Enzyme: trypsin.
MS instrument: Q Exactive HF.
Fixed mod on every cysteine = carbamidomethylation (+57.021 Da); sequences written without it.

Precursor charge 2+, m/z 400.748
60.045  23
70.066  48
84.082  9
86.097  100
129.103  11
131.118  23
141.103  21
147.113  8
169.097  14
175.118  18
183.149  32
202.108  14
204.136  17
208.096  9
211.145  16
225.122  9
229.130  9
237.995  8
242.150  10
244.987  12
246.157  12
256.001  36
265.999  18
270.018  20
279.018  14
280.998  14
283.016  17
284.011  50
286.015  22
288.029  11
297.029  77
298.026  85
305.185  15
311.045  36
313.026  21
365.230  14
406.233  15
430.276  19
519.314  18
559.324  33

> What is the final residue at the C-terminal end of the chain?
Lysine, i.e. K.

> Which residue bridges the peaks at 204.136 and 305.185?
They sit 101.049 apart, and that matches threonine (T) (residue mass 101.048).

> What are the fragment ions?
[(70.07, "imm(P)"), (84.08, "imm(K-17)"), (86.10, "imm(L/I)"), (129.10, "y1-18"), (141.10, "a2"), (147.11, "y1"), (169.10, "b2"), (204.14, "y2"), (305.19, "y3"), (365.23, "y7^2"), (406.23, "y4"), (519.31, "y5")]

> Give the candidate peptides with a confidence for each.
APIITTGK (0.99)

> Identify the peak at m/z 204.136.
The peak at m/z 204.136 belongs to y2, i.e. the last 2 residues (GK), charge 1+.

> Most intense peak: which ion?
The peak at m/z 86.097 comes from imm(L/I), that is, the immonium ion of leucine or isoleucine.

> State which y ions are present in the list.
y1, y2, y3, y4, y5 and y7.

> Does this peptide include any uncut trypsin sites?
Zero missed sites.